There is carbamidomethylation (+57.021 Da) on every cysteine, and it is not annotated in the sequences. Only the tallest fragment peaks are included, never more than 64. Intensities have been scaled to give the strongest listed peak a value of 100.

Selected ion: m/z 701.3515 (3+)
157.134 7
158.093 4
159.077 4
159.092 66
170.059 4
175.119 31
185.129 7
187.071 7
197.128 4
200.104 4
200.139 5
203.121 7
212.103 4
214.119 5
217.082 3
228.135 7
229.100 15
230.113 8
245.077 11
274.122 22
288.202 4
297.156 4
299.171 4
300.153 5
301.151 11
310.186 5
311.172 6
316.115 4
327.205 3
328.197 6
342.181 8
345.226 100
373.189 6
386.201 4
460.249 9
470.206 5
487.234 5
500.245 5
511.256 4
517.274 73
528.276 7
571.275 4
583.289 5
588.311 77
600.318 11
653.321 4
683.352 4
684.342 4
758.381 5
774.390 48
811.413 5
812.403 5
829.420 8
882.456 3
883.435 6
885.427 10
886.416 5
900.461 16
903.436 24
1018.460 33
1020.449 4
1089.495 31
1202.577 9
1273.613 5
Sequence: AAMVNLTQALADEWAGDGIR
Assignment confidence: 99%
Not ruled out: n/a
PTMs: none
Calculated mass: 2101.0262 Da
Precursor mass error: +3.1 ppm
Backbone bonds with an ion: 16 of 19
Neutral mass: 2101.033 Da
Stretches of unproven order: A1-M3, T7-Q8
Explained peaks: y(1) at 175.119; y(2) at 288.202; y(3) at 345.226; y(4) at 460.249; y(5) at 517.274; y(6) at 588.311; y(7) at 774.390; y(8) at 903.436; y(9) at 1018.460; y(10) at 1089.495; y(11) at 1202.577; y(12) at 1273.613; b(3) at 274.122; b(4) at 373.189; b(5) at 487.234; b(6) at 600.318; b(8) at 829.420; b(9) at 900.461; y(1)-NH3 at 158.093; y(3)-NH3 at 328.197; y(5)-NH3 at 500.245; y(8)-H2O at 885.427; b(5)-NH3 at 470.206; b(6)-NH3 at 583.289; b(7)-H2O at 683.352; b(7)-NH3 at 684.342; b(8)-H2O at 811.413; b(8)-NH3 at 812.403; b(9)-H2O at 882.456; b(9)-NH3 at 883.435; int AL-CO at 157.134; int AD-CO at 159.077; int AL at 185.129; int AD at 187.071; int QA at 200.104; int NL-CO at 200.139; int TQ-H2O at 212.103; int VN at 214.119; int DE-CO at 217.082; int NL at 228.135; int TQ at 230.113; int DE at 245.077; int LAD at 300.153; int TQA at 301.151; int ADE at 316.115; int VNL at 327.205; imm. W at 159.092

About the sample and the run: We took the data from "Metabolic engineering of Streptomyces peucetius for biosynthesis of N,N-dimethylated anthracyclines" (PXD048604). This sample is of Streptomyces peucetius subsp. caesius origin. Protease for the digest: trypsin. Note that the data were acquired on Q Exactive HF with HCD fragmentation.